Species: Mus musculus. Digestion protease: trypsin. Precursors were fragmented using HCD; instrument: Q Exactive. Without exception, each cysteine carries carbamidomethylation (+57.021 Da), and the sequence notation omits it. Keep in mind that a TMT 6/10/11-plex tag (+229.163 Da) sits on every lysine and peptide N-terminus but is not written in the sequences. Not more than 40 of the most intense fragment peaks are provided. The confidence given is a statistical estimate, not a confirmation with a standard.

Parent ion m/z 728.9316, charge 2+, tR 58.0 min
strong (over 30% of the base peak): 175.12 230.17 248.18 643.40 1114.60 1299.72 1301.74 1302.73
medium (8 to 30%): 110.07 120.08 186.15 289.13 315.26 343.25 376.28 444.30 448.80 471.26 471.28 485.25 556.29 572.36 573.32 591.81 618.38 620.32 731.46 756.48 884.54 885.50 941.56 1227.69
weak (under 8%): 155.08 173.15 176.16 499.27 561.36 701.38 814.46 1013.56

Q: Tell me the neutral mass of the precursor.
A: It comes to 1455.849 Da, via (m/z − 1.00728) × 2.

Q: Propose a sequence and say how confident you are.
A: LTQALQGPLMR 99%

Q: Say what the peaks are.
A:
ion	m/z
y1	175.12
whole tag	230.17
y2-17	289.13
a1	315.26
b1	343.25
b2	444.30
y4-17	499.27
y5-17	556.29
b3	572.36
y5	573.32
b4	643.40
y6	701.38
b5	756.48
y7	814.46
b6	884.54
y8	885.50
b7	941.56
y9	1013.56
y10	1114.60

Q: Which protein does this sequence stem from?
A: Malonyl-CoA decarboxylase, mitochondrial (Mlycd, Q99J39), residues 389 to 399.

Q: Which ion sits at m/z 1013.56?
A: The peak at m/z 1013.56 is assigned to y9, which represents the last 9 residues (QALQGPLMR), charge 1+.

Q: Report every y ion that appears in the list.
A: y1, y5, y6, y7, y8, y9 and y10.